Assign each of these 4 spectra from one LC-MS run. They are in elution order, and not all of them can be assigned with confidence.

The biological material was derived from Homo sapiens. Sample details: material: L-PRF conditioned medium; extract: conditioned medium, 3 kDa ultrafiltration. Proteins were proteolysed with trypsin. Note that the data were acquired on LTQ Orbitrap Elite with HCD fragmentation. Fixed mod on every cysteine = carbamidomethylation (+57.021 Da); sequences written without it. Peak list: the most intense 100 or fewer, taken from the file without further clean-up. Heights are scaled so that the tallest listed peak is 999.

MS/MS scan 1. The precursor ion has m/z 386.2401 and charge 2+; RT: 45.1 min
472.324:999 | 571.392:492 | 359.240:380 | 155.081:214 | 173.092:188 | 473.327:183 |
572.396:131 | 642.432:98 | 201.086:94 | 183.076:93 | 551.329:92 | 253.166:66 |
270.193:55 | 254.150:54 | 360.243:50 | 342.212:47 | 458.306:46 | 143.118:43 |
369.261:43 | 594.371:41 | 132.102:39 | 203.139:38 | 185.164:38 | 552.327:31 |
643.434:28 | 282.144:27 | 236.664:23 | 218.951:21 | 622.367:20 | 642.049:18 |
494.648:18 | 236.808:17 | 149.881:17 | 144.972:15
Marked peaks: 132.102 is y1, 203.139 is y2, 359.240 is y3, 472.324 is y4, 236.664 is y4++, 571.392 is y5, 642.432 is y6, 201.086 is b2, 342.212 is y3-NH3, 183.076 is b2-H2O, 282.144 is b3-H2O, 551.329 is b5-H2O, 622.367 is b6-H2O, 173.092 is a2, 270.193 is int LR, 369.261 is int VLR, 360.243 is y3 13C, 473.327 is y4 13C, 572.396 is y5 13C, 643.434 is y6 13C
Likeliest peptide: EAVLRAI
Estimated confidence: firm, 99%
Competing matches: none
Modified residues: none

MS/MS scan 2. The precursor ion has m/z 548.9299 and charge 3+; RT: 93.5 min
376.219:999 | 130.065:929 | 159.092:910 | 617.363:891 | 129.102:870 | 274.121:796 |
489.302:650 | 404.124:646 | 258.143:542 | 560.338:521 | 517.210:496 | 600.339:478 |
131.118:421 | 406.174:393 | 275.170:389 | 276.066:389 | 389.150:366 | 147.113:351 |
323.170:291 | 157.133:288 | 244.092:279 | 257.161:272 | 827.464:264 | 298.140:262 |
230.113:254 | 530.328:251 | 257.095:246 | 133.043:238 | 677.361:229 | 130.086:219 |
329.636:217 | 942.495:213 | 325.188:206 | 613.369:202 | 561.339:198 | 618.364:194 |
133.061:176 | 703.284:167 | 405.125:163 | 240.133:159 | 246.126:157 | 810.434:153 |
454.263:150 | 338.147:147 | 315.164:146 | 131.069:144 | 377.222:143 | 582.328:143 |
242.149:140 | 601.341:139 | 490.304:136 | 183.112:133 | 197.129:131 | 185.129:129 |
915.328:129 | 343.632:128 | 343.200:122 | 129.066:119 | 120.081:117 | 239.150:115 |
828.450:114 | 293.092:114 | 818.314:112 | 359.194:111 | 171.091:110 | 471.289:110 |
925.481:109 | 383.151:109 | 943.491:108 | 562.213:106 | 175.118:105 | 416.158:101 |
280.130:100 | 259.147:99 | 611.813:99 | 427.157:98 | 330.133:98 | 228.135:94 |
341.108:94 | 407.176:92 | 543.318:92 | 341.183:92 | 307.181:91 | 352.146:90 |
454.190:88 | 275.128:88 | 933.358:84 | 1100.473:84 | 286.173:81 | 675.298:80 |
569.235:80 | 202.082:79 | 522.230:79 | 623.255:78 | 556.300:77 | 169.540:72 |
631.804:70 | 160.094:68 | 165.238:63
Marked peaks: 147.113 is y1, 275.170 is y2, 376.219 is y3, 489.302 is y4, 560.338 is y5, 617.363 is y6, 827.464 is y8, 942.495 is y9, 274.121 is b2, 389.150 is b3, 517.210 is b4, 703.284 is b5, 818.314 is b6, 915.328 is b7, 129.102 is y1-H2O, 130.086 is y1-NH3, 257.161 is y2-H2O, 258.143 is y2-NH3, 359.194 is y3-NH3, 471.289 is y4-H2O, 543.318 is y5-NH3, 600.339 is y6-NH3, 810.434 is y8-NH3, 246.126 is a2, 129.066 is int GA, 157.133 is int AL-CO, 185.129 is int AL, 230.113 is int TQ, 242.149 is int LGA, 244.092 is int DQ, 276.066 is int CD, 286.173 is int ALT, 325.188 is int LTQ-H2O, 343.200 is int LTQ, 404.124 is int CDQ, 133.043 is immonium C(cam), 159.092 is immonium W, 160.094 is immonium W 13C, 259.147 is y2-NH3 13C, 377.222 is y3 13C, 405.125 is int CDQ 13C, 490.304 is y4 13C, 561.339 is y5 13C, 601.341 is y6-NH3 13C, 618.364 is y6 13C, 943.491 is y9 13C
Likeliest peptide: ICDQWDN(-17.03)LGALTQK
Estimated confidence: fair, 70%
Competing matches: none

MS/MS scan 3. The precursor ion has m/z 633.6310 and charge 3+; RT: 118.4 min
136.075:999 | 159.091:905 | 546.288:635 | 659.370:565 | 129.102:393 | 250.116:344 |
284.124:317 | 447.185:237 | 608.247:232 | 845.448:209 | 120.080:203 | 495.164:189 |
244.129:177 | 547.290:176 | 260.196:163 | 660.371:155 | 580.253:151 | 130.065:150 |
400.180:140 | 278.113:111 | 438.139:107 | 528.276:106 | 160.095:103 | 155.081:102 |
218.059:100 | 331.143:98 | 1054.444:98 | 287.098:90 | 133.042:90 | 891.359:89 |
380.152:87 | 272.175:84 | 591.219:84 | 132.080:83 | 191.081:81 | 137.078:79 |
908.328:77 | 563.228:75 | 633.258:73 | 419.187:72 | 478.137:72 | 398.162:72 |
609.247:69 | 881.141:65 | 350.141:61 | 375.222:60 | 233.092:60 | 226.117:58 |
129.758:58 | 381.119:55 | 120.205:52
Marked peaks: 260.196 is y2, 375.222 is y3, 546.288 is y5, 659.370 is y6, 845.448 is y7, 278.113 is b2, 438.139 is b3, 495.164 is b4, 608.247 is b5, 891.359 is b8, 528.276 is y5-H2O, 478.137 is b4-NH3, 591.219 is b5-NH3, 250.116 is a2, 580.253 is a5, 155.081 is int PG, 218.059 is int CG, 244.129 is int DK, 284.124 is int PGE, 287.098 is int GND, 331.143 is int CGL, 381.119 is int YCG, 400.180 is int LGND, 447.185 is int PGEY, 133.042 is immonium C(cam), 136.075 is immonium Y, 159.091 is immonium W, 137.078 is immonium Y 13C, 160.095 is immonium W 13C, 547.290 is y5 13C, 609.247 is b5 13C, 660.371 is y6 13C
Likeliest peptide: NYCGLPGEYWLGNDKI
Estimated confidence: firm, 99%
Competing matches: none
Modified residues: only the fixed ones

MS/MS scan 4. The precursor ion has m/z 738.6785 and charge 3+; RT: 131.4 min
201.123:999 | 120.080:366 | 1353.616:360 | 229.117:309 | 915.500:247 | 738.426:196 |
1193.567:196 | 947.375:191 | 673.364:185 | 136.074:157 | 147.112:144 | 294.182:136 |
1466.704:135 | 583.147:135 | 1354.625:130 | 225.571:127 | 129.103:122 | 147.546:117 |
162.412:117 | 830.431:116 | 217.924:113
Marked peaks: 147.112 is y1, 294.182 is y2, 673.364 is y5, 915.500 is y7, 1193.567 is y9, 1353.616 is y10, 1466.704 is y11, 229.117 is b2, 129.103 is y1-H2O, 201.123 is a2, 120.080 is immonium F, 136.074 is immonium Y, 1354.625 is y10 13C
Likeliest peptide: DLNSNGFICDYELHELFK
Estimated confidence: good, 90%
Competing matches: none
Modified residues: only the fixed ones